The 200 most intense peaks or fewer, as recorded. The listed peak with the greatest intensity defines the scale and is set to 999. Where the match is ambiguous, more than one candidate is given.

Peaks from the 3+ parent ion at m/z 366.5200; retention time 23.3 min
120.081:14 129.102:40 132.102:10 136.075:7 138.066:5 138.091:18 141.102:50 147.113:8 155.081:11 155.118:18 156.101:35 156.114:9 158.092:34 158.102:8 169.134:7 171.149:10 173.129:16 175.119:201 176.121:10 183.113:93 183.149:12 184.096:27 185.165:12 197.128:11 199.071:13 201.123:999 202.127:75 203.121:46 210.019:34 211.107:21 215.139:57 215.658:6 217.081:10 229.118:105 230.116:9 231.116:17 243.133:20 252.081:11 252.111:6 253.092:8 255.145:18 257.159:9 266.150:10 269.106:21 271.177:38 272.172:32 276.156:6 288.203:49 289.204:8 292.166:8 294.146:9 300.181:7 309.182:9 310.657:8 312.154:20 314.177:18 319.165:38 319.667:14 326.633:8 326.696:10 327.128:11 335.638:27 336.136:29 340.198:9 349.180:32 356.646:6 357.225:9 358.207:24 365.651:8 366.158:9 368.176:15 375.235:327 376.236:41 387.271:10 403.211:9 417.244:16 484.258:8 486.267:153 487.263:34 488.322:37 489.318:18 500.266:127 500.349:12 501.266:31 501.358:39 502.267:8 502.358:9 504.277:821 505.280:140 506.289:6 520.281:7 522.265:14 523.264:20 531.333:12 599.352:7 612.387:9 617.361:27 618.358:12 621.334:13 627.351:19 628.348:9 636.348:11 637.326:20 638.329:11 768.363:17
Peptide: MVVMHPMPR
Confidence: probable, 90%
Modifications: none | Molecular formula: C47H80N14O10S3 | Error: +3.4 ppm | Intensity explained: 14% | Bonds covered: 7 of 8 | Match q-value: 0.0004 | Precursor neutral mass: 1096.538 Da
Identified fragments: 158.09 -> y1-NH3 | 175.12 -> y1 | 176.12 -> y1+i | 203.12 -> a2 | 231.12 -> b2 | 255.15 -> y2-NH3 | 272.17 -> y2 | 310.66 -> y5-NH3²⁺ | 319.17 -> y5²⁺ | 319.67 -> y5²⁺+i | 403.21 -> y3 | 500.27 -> y4 | 501.27 -> y4+i | 502.27 -> y4+2i | 637.33 -> y5 | 638.33 -> y5+i | 768.36 -> y6

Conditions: Organism: Homo sapiens. The sample: strain: HBMEC (human brain microvascular endothelial cells). The digestion used trypsin. Spectra from Q Exactive HF, fragmentation method HCD.